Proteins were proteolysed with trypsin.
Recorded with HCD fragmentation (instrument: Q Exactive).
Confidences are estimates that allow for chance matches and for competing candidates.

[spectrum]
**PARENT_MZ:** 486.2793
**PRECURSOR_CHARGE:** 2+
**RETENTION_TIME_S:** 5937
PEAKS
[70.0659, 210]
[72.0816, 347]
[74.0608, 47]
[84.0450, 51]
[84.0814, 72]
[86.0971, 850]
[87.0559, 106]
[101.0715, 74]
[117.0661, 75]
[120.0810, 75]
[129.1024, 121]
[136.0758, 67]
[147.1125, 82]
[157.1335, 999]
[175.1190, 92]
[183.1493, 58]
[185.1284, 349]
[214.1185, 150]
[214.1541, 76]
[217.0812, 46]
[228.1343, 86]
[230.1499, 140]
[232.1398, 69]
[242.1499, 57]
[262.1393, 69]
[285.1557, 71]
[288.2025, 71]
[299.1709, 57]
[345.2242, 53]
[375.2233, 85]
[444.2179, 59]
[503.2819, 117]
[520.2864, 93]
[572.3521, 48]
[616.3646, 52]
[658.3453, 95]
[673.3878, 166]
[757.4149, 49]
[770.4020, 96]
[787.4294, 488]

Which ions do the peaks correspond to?
a_2 = 157.1335; imm(L/I) = 86.0971; y_7 = 787.4294; b_2 = 185.1284; y_6 = 673.3878; y_1-18 = 129.1024; y_4 = 503.2819; imm(N) = 87.0559; y_7-17 = 770.4020; internal LN = 228.1343; y_3 = 375.2233; y_1 = 147.1125; internal IQ-28 = 214.1541; imm(Q) = 101.0715; imm(K-17) = 84.0814; internal LNG = 285.1557; y_2 = 262.1393; b_3 = 299.1709; internal IQ = 242.1499; y_5 = 616.3646; imm(Q-17) = 84.0450

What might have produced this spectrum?
ALNGIQLDK
Conf.: 99%

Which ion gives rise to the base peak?
The peak at m/z 157.1335 belongs to a_2, i.e. the first 2 residues (AL), charge 1+, minus CO.

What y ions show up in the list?
y1, y2, y3, y4, y5, y6 and y7.